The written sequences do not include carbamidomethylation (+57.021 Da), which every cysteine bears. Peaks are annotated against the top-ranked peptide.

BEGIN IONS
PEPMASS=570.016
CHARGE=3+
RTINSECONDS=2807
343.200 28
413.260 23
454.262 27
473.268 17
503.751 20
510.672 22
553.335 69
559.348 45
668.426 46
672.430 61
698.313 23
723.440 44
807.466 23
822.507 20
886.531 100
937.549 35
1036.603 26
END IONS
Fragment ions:
559.348 → y(5)
672.430 → y(6) +I
886.531 → y(8) +DV
454.262 → b(4)
553.335 → b(5) +V
723.440 → b(7) +LG
822.507 → b(8) +V
937.549 → b(9) +D
1036.603 → b(10) +V
Top candidate: KDPIVLGVDVIEGILK
Confidence in the match: 90%
Modifications: none | Bonds covered: 7 of 15 | Precursor neutral mass: 1707.026 Da | Stretches of unproven order: K1-I4, L6-G7, E12-K16

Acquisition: The material is from Arabidopsis thaliana. Experimental condition: strain: Col-0; time: 2.5 weeks growth; medium: soil, 16 hour photoperiod. Proteins were proteolysed with trypsin. The instrument in this experiment was Q Exactive.